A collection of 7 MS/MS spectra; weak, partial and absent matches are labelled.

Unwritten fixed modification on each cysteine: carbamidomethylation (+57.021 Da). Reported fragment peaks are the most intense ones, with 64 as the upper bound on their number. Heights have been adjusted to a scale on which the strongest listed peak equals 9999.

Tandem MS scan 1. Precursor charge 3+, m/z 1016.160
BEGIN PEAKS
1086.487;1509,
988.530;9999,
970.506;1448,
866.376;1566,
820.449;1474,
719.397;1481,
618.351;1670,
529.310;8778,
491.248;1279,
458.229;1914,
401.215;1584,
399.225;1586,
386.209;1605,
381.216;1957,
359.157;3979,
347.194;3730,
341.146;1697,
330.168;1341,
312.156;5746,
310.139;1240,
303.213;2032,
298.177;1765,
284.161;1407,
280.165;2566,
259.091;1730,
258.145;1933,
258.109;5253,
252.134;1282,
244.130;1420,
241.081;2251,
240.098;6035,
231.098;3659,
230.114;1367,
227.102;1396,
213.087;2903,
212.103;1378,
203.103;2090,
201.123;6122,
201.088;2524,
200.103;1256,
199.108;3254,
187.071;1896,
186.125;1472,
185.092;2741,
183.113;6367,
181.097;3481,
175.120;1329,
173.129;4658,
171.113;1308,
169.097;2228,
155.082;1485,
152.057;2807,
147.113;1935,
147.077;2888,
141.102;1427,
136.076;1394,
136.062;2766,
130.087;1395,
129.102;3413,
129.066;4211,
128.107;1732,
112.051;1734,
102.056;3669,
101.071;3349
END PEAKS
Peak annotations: {"y1": 147.113, "y2": 303.213, "y4": 529.310, "y9": 1086.487, "b2": 201.123, "b3": 330.168, "b4": 458.229, "y1-H2O": 129.102, "y1-NH3": 130.087, "b2-H2O": 183.113, "b3-H2O": 312.156, "a2": 173.129, "internal PTV-H2O": 280.165, "internal PTV": 298.177, "internal TEQ-H2O": 341.146, "internal TEQ": 359.157, "internal PTVT": 399.225, "immonium Q": 101.071, "immonium E": 102.056}
Possible sequences: {"VTEQPTVTTGPETTTTTTLSTSTT(+79.97)PERK via the M+1 peak": "very weak, 35%", "VTEQPTVTTGPETTTTTTLS(+79.97)TSTTPERK via the M+1 peak": "very weak, 15%", "VTEQPTVTTGPETTTTTTLSTS(+79.97)TTPERK via the M+1 peak": "very weak, 15%", "VTEQPTVTTGPETTTTTTLSTST(+79.97)TPERK via the M+1 peak": "very weak, 10%"}
The fragments leave the site open.
Precursor neutral mass: 3045.458 Da (M+1 peak)

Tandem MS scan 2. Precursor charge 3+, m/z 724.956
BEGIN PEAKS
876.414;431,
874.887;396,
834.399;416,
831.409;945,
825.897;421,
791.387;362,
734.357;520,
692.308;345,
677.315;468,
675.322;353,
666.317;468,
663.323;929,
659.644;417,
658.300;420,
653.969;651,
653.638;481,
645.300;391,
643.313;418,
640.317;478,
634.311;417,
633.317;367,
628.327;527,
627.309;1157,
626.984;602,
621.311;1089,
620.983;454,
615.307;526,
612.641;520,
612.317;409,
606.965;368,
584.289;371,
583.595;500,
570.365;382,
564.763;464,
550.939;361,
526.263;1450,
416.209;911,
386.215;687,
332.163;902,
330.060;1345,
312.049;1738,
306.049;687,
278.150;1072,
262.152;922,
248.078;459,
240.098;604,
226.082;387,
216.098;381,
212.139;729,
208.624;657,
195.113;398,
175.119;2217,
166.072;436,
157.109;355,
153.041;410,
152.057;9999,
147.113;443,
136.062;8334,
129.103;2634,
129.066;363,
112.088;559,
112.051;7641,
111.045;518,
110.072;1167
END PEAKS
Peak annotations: {"y1": 175.119, "y4": 526.263, "y5": 663.323, "y5²⁺": 332.163, "y6": 734.357, "y7": 831.409, "y7²⁺": 416.209, "y1-H2O": 157.109, "y12-H3PO4²⁺": 564.763, "b2-H3PO4": 212.139, "p-H3PO4³⁺": 692.308, "immonium H": 110.072, "immonium R-NH3": 112.088}
Possible sequences: {"KT(+79.97)S(+79.97)IRSNGGGGS(+79.97)PAHSTYR": "very weak, 35%", "KT(+79.97)SIRS(+79.97)NGGGGS(+79.97)PAHSTYR": "very weak, 30%", "KTS(+79.97)IRS(+79.97)NGGGGS(+79.97)PAHSTYR": "very weak, 20%"}
The fragments leave the site open.
Precursor neutral mass: 2171.846 Da

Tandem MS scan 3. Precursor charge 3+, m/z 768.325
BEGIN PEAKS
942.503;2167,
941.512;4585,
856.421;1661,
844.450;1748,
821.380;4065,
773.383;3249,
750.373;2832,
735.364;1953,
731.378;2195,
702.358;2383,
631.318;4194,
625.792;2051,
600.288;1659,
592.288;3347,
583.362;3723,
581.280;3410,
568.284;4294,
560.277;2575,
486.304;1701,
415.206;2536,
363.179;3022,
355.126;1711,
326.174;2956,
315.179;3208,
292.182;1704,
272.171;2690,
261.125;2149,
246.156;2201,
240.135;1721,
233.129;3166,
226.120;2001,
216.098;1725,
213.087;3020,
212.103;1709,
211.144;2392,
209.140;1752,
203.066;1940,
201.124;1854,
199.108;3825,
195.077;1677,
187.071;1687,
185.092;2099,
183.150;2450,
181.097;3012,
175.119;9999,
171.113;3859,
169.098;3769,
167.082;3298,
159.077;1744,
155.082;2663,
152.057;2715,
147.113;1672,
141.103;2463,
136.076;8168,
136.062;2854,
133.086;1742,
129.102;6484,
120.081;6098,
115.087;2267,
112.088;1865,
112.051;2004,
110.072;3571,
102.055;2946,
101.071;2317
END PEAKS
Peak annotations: {"y1": 175.119, "y5": 560.277, "y6": 631.318, "y7": 702.358, "y8": 773.383, "b2": 203.066, "y9-CH4SO": 856.421, "immonium E": 102.055, "immonium R-NH3": 112.088}
Possible sequences: {"DSS(+79.97)TAPDLISDEAM(+15.99)AAAAEANR via the M+1 peak": "very weak, 25%", "DSST(+79.97)APDLISDEAM(+15.99)AAAAEANR via the M+1 peak": "very weak, 20%", "DSSTAPDLIS(+79.97)DEAM(+15.99)AAAAEANR via the M+1 peak": "very weak, 15%"}
The fragments leave the site open.
Precursor neutral mass: 2301.953 Da (M+1 peak)

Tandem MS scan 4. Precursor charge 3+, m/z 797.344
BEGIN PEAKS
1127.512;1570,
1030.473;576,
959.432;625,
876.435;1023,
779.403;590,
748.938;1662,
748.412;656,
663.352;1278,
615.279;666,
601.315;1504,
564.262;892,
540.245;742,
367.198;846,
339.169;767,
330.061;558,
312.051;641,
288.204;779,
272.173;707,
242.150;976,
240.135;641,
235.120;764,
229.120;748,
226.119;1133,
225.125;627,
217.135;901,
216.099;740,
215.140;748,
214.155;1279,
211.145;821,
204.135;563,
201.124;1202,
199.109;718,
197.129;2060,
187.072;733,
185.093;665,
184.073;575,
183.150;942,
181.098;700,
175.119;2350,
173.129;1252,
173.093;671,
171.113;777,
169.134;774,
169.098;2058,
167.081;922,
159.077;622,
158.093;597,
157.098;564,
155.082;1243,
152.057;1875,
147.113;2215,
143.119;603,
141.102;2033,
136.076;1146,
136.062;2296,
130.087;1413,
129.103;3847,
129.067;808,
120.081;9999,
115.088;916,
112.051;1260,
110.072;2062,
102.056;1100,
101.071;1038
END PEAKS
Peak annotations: {"y1": 147.113, "y2": 204.135, "y3": 367.198, "y5": 601.315, "b2": 242.150, "b6": 615.279, "y1-H2O": 129.103, "y1-NH3": 130.087, "y9-H3PO4": 959.432, "y10-H3PO4": 1030.473, "y11-H3PO4": 1127.512, "y11-H3PO4²⁺": 564.262, "b2-NH3": 225.125, "b3-NH3": 339.169, "b5-H2O": 540.245, "a1": 101.071, "a2": 214.155, "immonium H": 110.072, "immonium F": 120.081, "immonium Y": 136.076}
Possible sequences: {"QLNSDGPFSAFPASSDS(+79.97)PHYGK via the M+1 peak": "weak, 55%", "QLNSDGPFSAFPASS(+79.97)DSPHYGK via the M+1 peak": "very weak, 15%", "QLNSDGPFSAFPAS(+79.97)SDSPHYGK via the M+1 peak": "very weak, 15%"}
The fragments leave the site open.
Precursor neutral mass: 2389.010 Da (M+1 peak)

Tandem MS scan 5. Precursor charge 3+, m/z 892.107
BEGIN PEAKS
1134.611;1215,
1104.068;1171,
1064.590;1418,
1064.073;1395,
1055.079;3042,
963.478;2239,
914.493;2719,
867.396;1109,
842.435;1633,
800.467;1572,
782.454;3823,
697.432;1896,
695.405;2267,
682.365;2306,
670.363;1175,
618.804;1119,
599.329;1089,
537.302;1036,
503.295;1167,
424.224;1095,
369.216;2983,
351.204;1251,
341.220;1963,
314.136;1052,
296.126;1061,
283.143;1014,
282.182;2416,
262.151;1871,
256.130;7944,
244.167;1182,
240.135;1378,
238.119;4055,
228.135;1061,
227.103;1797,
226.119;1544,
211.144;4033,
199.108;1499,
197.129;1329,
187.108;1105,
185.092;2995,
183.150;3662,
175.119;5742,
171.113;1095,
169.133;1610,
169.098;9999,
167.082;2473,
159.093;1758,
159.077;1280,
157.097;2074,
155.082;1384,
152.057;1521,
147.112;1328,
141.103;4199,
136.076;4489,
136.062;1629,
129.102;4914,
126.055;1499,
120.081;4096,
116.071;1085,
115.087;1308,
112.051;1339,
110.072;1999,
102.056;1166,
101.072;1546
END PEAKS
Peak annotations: {"y1": 175.119, "y5": 503.295, "b2": 211.144, "b3": 282.182, "b4": 369.216, "b6": 537.302, "y8-H3PO4": 782.454, "y9-H2O": 963.478, "y21-H3PO4²⁺": 1104.068, "b4-H2O": 351.204, "a2": 183.150, "a4": 341.220, "internal PAS-H2O": 238.119, "internal PAS": 256.130, "immonium Y": 136.076}
Possible sequences: {"IPASPAISTSALYS(+79.97)PRTPLS(+79.97)AASVR via the M+1 peak": "very weak, 10%", "IPASPAISTSALYS(+79.97)PRT(+79.97)PLSAASVR via the M+1 peak": "very weak, 10%", "IPASPAISTSALYSPRT(+79.97)PLS(+79.97)AASVR via the M+1 peak": "very weak, 5%", "IPASPAIS(+79.97)TSALYS(+79.97)PRTPLSAASVR via the M+1 peak": "very weak, 5%"}
The fragments leave the site open.
Precursor neutral mass: 2673.299 Da (M+1 peak)

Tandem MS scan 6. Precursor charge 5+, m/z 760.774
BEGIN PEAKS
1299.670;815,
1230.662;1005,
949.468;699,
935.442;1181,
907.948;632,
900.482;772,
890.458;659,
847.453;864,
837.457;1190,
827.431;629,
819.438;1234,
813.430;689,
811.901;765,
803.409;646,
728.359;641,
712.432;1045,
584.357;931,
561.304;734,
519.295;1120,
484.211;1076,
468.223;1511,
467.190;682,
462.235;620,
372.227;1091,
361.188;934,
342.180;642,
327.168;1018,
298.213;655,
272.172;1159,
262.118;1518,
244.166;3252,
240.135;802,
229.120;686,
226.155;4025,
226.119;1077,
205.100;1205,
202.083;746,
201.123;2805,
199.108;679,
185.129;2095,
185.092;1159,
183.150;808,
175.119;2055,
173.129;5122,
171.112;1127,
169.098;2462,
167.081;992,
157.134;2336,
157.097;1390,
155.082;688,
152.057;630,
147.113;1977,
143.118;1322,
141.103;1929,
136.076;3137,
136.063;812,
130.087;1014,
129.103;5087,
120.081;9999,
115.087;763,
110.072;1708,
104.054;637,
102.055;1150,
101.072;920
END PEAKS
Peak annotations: {"y1": 147.113, "y2": 244.166, "y4": 372.227, "y5": 519.295, "y8": 819.438, "y16²⁺": 811.901, "y19²⁺": 949.468, "b2": 201.123, "b4": 462.235, "b5": 561.304, "y1-H2O": 129.103, "y1-NH3": 130.087, "y2-H2O": 226.155, "y14-H3PO4": 1299.670, "y19-H3PO4²⁺": 900.482, "a2": 173.129, "internal GSG": 202.083, "internal PAG": 226.119, "internal TPAG": 327.168, "internal NNI": 342.180, "internal FNV": 361.188, "immonium E": 102.055, "immonium F": 120.081}
Possible sequences: {"SIFNVESTTPAGTPASNNIFGAPKS(+79.97)PGSGLSNVFGAPK via the M+1 peak": "moderate, 75%", "SIFNVESTTPAGTPASNNIFGAPKSPGS(+79.97)GLSNVFGAPK via the M+1 peak": "very weak, 5%"}
The fragments leave the site open.
Precursor neutral mass: 3798.834 Da (M+1 peak)

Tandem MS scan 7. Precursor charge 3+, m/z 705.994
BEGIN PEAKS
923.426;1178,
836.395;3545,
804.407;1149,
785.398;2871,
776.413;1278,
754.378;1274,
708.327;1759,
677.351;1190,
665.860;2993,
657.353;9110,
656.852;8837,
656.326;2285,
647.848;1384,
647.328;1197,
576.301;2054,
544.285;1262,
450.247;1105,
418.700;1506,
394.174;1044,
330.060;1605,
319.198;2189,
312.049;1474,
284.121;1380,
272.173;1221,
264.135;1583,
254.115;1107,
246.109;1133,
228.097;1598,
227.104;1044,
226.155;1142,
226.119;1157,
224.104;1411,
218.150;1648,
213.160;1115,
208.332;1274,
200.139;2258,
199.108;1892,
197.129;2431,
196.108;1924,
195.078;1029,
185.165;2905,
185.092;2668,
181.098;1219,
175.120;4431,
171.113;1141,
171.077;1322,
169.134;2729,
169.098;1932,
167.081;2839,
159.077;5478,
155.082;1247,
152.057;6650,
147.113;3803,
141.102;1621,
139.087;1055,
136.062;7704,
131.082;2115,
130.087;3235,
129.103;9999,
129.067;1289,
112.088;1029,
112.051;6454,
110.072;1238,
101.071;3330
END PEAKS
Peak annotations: {"y1": 147.113, "y2": 218.150, "y3": 319.198, "y5": 576.301, "y7": 804.407, "b2": 159.077, "b3": 246.109, "y1-H2O": 129.103, "y1-NH3": 130.087, "y2-H2O": 200.139, "y15-H3PO4²⁺": 785.398, "b3-H2O": 228.097, "a2": 131.082, "immonium Q": 101.071, "immonium R-NH3": 112.088}
Possible sequences: {"TGSTTPS(+79.97)AGRSLDLDQETAK via the M+1 peak": "weak, 45%", "TGSTTPSAGRS(+79.97)LDLDQETAK via the M+1 peak": "very weak, 35%", "TGSTT(+79.97)PSAGRSLDLDQETAK via the M+1 peak": "very weak, 5%"}
The fragments leave the site open.
Precursor neutral mass: 2114.960 Da (M+1 peak)

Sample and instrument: The sample was sourced from Neurospora crassa. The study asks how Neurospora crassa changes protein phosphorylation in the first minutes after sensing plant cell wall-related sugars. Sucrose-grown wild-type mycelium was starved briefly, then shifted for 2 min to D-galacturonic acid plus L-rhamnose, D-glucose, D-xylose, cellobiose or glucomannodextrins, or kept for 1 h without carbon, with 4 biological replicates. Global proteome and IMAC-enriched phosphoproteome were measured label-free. Experimental condition: strain: FGSC 2489; genotype: wild type; medium: Vogel's salts, pre-grown on 2% sucrose; treatment: D-glucose; dose: 2 mM; time: 2 minute; extract: IMAC phosphopeptide enrichment. The protein sample was treated with trypsin for digestion. MS instrument: Q Exactive.